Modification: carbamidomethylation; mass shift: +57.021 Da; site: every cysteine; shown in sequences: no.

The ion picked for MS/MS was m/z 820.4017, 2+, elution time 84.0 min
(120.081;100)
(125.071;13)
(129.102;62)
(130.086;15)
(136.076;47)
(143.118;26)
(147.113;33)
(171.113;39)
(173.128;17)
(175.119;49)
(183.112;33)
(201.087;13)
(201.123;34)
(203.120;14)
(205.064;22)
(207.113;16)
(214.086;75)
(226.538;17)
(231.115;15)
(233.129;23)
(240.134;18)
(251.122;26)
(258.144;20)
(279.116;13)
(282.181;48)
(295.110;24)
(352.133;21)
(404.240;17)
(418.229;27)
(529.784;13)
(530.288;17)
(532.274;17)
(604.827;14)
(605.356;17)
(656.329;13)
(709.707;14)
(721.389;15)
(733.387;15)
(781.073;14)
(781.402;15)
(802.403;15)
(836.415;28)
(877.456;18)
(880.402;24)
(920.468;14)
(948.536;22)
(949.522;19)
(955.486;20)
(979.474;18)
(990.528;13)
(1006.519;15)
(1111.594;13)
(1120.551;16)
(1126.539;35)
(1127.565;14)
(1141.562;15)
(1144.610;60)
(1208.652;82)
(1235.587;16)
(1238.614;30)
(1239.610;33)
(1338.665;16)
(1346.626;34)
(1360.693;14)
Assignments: 147.113: y1 +K, 721.389: y6, 836.415: y7 +D, 1006.519: y9 +GI, 1235.587: y11 +DN, 171.113: b2 +VA, 258.144: b3 +S, 1346.626: b13, 129.102: y1-H2O, 130.086: y1-NH3, 240.134: b3-H2O, 143.118: a2, 120.081: imm. F
Best match: VASFDNGIDALENFK (prob. 99%)
Modifications: none
Calculated monoisotopic mass: 1638.7890 Da
Precursor mass error: -0.1 ppm
Share of listed intensity explained: 26%
Protein: Response regulator with CheY-like receiver domain and winged-helix DNA-binding domain (Ferpe_0988, H9UC55)
Residues: 31-45
Species: Fervidobacterium pennivorans
Measured neutral mass: 1638.789 Da
Probably mixed in: IGSYNLTAIGM(+15.99)IPYTEITSAAKK [z=3] - 948.536: y9, 990.528: b10, 1111.594: y10, 1208.652: y11

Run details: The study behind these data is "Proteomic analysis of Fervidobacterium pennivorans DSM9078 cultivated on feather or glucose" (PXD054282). Organism of origin: Fervidobacterium pennivorans DSM 9078. Sample details: strain: DSM 9078; genome: CP003260. Enzymatic digestion was performed using trypsin. The mass spectrometer was Orbitrap Exploris 480.